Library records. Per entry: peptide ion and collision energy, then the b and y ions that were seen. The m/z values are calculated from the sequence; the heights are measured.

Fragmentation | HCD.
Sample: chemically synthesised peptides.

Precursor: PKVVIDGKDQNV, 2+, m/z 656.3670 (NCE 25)
• mz 226.155 abund 1000 "b2"
• mz 232.129 abund 150 "y2"
• mz 325.223 abund 700 "b3"
• mz 360.188 abund 80 "y3"
• mz 424.292 abund 550 "b4"
• mz 475.215 abund 40 "y4"
• mz 476.777 abund 10 "b9^2"
• mz 537.376 abund 400 "b5"
• mz 540.806 abund 120 "b10^2"
• mz 597.828 abund 600 "b11^2"
• mz 603.310 abund 60 "y5"
• mz 607.841 abund 270 "y11^2"
• mz 652.403 abund 380 "b6"
• mz 660.331 abund 470 "y6"
• mz 709.424 abund 30 "b7"
• mz 775.358 abund 480 "y7"
• mz 837.519 abund 60 "b8"
• mz 888.442 abund 710 "y8"
• mz 952.546 abund 90 "b9"
• mz 987.511 abund 670 "y9"
• mz 1080.605 abund 120 "b10"
• mz 1086.579 abund 730 "y10"

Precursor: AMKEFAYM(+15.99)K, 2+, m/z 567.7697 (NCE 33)
• mz 147.113 abund 629 "y1"
• mz 203.085 abund 169 "b2"
• mz 294.148 abund 573 "y2"
• mz 331.180 abund 67 "b3"
• mz 457.212 abund 360 "y3"
• mz 460.222 abund 337 "b4"
• mz 466.731 abund 697 "y7^2"
• mz 528.249 abund 371 "y4"
• mz 532.251 abund 236 "y8^2"
• mz 607.291 abund 124 "b5"
• mz 675.317 abund 652 "y5"
• mz 678.328 abund 214 "b6"
• mz 804.360 abund 1000 "y6"
• mz 841.391 abund 169 "b7"
• mz 932.455 abund 652 "y7"

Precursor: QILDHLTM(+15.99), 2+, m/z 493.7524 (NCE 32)
• mz 166.053 abund 1000 "y1"
• mz 242.150 abund 89 "b2"
• mz 267.101 abund 933 "y2"
• mz 373.181 abund 89 "y6^2"
• mz 380.185 abund 133 "y3"
• mz 517.244 abund 222 "y4"
• mz 607.320 abund 44 "b5"
• mz 632.271 abund 411 "y5"
• mz 745.355 abund 745 "y6"
• mz 858.439 abund 56 "y7"

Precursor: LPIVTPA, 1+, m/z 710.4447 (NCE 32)
• mz 187.108 abund 500 "y2"
• mz 211.144 abund 1000 "b2"
• mz 288.155 abund 250 "y3"
• mz 324.228 abund 630 "b3"
• mz 423.297 abund 490 "b4"
• mz 524.344 abund 710 "b5"

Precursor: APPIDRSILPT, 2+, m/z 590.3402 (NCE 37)
• mz 169.097 abund 170 "b2"
• mz 217.118 abund 640 "y2"
• mz 266.150 abund 20 "b3"
• mz 330.202 abund 30 "y3"
• mz 482.285 abund 30 "b9^2"
• mz 554.822 abund 100 "y10^2"
• mz 650.362 abund 20 "b6"
• mz 686.420 abund 60 "y6"
• mz 737.394 abund 50 "b7"
• mz 801.446 abund 50 "y7"
• mz 850.478 abund 120 "b8"
• mz 914.531 abund 70 "y8"
• mz 963.562 abund 220 "b9"
• mz 1011.583 abund 1000 "y9"
• mz 1108.636 abund 10 "y10"

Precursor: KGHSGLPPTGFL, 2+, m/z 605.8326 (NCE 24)
• mz 132.102 abund 150 "y1"
• mz 186.124 abund 30 "b2"
• mz 279.170 abund 270 "y2"
• mz 323.183 abund 50 "b3"
• mz 336.192 abund 70 "y3"
• mz 387.716 abund 50 "b8^2"
• mz 410.215 abund 30 "b4"
• mz 437.239 abund 30 "y4"
• mz 438.240 abund 100 "b9^2"
• mz 466.751 abund 380 "b10^2"
• mz 534.292 abund 110 "y5"
• mz 540.285 abund 920 "b11^2"
• mz 580.320 abund 1000 "b6"
• mz 631.345 abund 1000 "y6"
• mz 677.373 abund 110 "b7"
• mz 774.426 abund 40 "b8"
• mz 875.473 abund 150 "b9"
• mz 888.483 abund 40 "y9"
• mz 932.495 abund 430 "b10"
• mz 1025.542 abund 30 "y10"
• mz 1079.563 abund 120 "b11"